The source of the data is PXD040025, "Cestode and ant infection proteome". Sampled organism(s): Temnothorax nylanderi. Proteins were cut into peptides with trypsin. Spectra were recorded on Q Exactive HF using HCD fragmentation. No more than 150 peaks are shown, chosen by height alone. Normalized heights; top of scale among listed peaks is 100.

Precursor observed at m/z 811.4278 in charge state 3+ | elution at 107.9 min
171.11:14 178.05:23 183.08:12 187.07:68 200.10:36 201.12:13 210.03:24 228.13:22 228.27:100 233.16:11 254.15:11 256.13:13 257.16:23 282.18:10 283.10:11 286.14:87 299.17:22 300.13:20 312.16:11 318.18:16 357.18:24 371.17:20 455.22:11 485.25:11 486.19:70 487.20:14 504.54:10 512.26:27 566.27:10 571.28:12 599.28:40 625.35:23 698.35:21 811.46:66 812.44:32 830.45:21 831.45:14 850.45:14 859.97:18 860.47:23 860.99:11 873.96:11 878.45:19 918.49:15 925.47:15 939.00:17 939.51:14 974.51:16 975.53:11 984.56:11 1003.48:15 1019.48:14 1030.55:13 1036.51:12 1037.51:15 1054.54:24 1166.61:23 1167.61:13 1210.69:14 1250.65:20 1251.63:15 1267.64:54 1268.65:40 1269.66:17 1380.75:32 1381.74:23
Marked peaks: 318.18 [y3 +NGK]; 512.26 [y4 +H[+57.0215]]; 625.35 [y5 +L]; 925.47 [y7 +NW]; 1166.61 [y9 +IQ]; 1267.64 [y10 +T]; 1380.75 [y11 +L]; 859.97 [y15++]; 939.00 [y17++ +GT]; 974.51 [y18++ +A]; 187.07 [b2 +DA]; 286.14 [b3 +V]; 357.18 [b4 +A]; 1036.51 [y8-NH3]; 1250.65 [y10-NH3]; 256.13 [int(TGP)]; 282.18 [int(PAL)]; 299.17 [int(VAQ)]; 860.47 [y15++ iso1]; 939.51 [y17++ iso1]; 1037.51 [y8-NH3 iso1]; 1167.61 [y9 iso1]; 1268.65 [y10 iso1]; 1381.74 [y11 iso1]
Best match: DAVAQAGTGPALLTIQNWLH[+57.0215]NGK 90%
Molecular formula: C107H170N32O33